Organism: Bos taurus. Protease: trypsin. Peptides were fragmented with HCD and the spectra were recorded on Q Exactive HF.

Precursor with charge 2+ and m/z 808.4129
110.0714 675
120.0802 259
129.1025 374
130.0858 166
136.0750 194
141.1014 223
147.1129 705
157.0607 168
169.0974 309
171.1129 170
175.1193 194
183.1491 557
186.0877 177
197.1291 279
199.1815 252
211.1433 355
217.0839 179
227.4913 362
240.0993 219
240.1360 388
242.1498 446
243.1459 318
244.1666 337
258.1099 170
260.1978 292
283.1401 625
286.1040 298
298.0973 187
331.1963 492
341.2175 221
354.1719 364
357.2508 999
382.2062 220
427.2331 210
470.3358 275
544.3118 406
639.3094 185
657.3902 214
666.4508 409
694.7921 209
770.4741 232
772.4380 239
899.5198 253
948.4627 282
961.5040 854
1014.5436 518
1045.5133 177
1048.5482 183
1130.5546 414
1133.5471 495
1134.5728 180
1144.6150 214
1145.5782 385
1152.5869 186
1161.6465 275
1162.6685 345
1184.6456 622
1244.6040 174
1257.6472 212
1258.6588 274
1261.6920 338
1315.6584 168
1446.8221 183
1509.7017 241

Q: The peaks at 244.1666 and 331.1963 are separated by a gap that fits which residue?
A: The distance between the peaks is 87.0297, which fits the residue mass of serine (S), 87.0320.

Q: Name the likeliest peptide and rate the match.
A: SSEQGLDELINVSPK - firm, 99%

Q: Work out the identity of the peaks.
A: {"y1-H2O+": 129.10, "y1-NH3+": 130.09, "y1+": 147.11, "b2-H2O+": 157.06, "y2+": 244.17, "b3-H2O+": 286.10, "y3+": 331.20, "int. LIN": 341.22, "y5+": 544.31, "y6+": 657.39, "y7+": 770.47, "y8+": 899.52, "y9+": 1014.54, "y11+": 1184.65}

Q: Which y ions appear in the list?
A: y1, y2, y3, y5, y6, y7, y8, y9 and y11.